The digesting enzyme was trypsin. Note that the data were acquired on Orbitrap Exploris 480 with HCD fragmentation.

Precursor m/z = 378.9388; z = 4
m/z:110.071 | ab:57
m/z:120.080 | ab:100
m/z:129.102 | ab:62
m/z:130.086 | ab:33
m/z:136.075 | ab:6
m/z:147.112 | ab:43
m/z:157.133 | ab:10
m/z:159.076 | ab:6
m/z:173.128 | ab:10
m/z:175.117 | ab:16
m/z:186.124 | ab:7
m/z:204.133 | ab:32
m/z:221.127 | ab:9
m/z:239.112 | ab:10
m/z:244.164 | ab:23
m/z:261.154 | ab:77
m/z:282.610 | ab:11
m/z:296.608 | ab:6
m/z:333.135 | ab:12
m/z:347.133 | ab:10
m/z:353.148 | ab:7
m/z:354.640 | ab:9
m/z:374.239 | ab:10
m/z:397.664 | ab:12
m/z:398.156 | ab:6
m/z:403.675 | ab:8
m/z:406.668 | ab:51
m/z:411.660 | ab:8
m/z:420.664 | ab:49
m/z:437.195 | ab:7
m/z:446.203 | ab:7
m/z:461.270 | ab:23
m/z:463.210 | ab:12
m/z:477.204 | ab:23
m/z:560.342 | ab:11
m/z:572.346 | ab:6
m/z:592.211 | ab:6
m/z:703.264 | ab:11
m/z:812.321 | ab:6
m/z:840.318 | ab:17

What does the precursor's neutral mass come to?
Subtract 1.00728 from the m/z and multiply the result by 4: 1511.726 Da.

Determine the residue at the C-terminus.
The residue is lysine (K).

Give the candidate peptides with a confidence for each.
1) FTHDDSHLVSLGGK [99%]

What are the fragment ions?
147.112 y1+, 204.133 y2+, 261.154 y3+, 374.239 y4+, 461.270 y5+, 560.342 y6+, 703.264 b6+, 840.318 b7+, 420.664 b7++, 477.204 b8++, 129.102 y1-H2O+, 130.086 y1-NH3+, 186.124 y2-H2O+, 411.660 b7-H2O++, 221.127 a2+, 239.112 int TH, 110.071 imm H, 120.080 imm F